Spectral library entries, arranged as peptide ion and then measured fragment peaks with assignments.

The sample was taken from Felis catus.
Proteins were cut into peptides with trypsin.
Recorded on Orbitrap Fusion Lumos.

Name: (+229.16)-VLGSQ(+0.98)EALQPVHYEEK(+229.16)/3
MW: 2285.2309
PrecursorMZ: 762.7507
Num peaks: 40
101.071 60 immonium Q
102.055 50 immonium E
110.071 176 immonium H
169.133 59
175.118 77
178.236 326
230.169 272 whole tag
248.180 78
280.267 44
329.238 82 b1
359.212 53
376.275 204 y1
467.744 196 y5^2
505.319 108 y2
511.340 55
511.839 95
565.805 184 y7^2
586.380 51 b4
620.825 57 y8-H2O^2
621.327 70 y8-NH3^2
634.359 233 y3
715.417 119 b5
730.874 999
730.945 62
797.423 408 y4
844.459 289 b6
846.487 46
915.496 453 b7
934.479 227 y5
1015.451 45
1028.580 239 b8
1033.544 56 y6
1066.071 50
1130.601 269 y7
1156.636 227 b9
1232.250 45
1278.463 54
1304.614 45
1352.757 60 b11
1366.730 46
Confidence in the match: 98%

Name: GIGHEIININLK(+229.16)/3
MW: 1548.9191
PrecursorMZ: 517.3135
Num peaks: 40
110.071 54 immonium H
120.080 165
136.075 167
172.071 103
175.118 64
200.138 46 a3
215.113 135
230.169 136 whole tag
235.118 55
243.108 137
248.180 57
249.159 52
274.118 65
317.160 55
322.689 134
345.155 123
362.181 134
363.197 50
376.275 334 y1
433.296 48
459.312 45
489.316 41
489.358 128 y2
494.235 43 b5
544.327 42
547.231 59
547.318 94
586.374 88 y3-NH3
600.353 85
601.313 155
603.401 145 y3
607.319 92 b6
644.371 999
713.436 44
720.403 67 b7
791.438 203
821.396 313
834.444 115 b8
906.485 61
934.480 119
Confidence in the match: 99%